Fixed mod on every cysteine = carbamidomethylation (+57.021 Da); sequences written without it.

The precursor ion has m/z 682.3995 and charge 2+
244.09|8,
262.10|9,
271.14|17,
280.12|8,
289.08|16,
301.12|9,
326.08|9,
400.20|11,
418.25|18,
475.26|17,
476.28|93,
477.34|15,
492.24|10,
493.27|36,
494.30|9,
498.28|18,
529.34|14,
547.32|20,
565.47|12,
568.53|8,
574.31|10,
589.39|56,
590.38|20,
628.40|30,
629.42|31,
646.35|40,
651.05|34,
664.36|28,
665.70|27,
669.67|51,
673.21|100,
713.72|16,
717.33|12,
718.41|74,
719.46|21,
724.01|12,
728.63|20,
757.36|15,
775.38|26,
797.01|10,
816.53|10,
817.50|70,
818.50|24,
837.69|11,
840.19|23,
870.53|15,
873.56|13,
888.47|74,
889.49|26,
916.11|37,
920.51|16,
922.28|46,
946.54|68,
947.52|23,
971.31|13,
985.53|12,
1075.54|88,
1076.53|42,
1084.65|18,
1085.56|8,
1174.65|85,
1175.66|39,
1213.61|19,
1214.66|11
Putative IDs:
1. GK(+4)VEEVELPVEK(+4) 0.99
Chemical formula: C60H94[2H]8N14O21 | Calculated mass: 1362.7846 Da | Intensity explained: 70% | Precursor neutral mass: 1362.784 Da | Residues whose order the peaks leave open: G1-K2
What each peak is: 271.14 = b3-H2O, 280.12 = y2, 289.08 = b3, 400.20 = b4-H2O, 418.25 = b4, 476.28 = y4, 477.34 = y4 13C, 493.27 = b9 2+, 529.34 = b5-H2O or y9-H2O 2+, 547.32 = b5, 589.39 = y5, 590.38 = y5 13C, 628.40 = b6-H2O, 646.35 = b6, 673.21 = p-H2O 2+, 718.41 = y6, 719.46 = y6 13C, 757.36 = b7-H2O, 775.38 = b7, 817.50 = y7, 818.50 = y7 13C, 870.53 = b8-H2O, 888.47 = b8, 889.49 = b8 13C, 946.54 = y8, 947.52 = y8 13C, 985.53 = b9, 1075.54 = y9, 1076.53 = y9 13C, 1084.65 = b10, 1085.56 = b10 13C, 1174.65 = y10, 1175.66 = y10 13C, 1213.61 = b11, 1214.66 = b11 13C

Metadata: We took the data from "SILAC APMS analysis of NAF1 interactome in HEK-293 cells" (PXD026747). The biological material was derived from Homo sapiens. Sample conditions: strain: Flp-In T-REx 293; material: cells; time: 3 h induction. Cleavage enzyme: trypsin. MS used: LTQ Orbitrap Elite. Expect fragment mass errors of up to 0.5 m/z.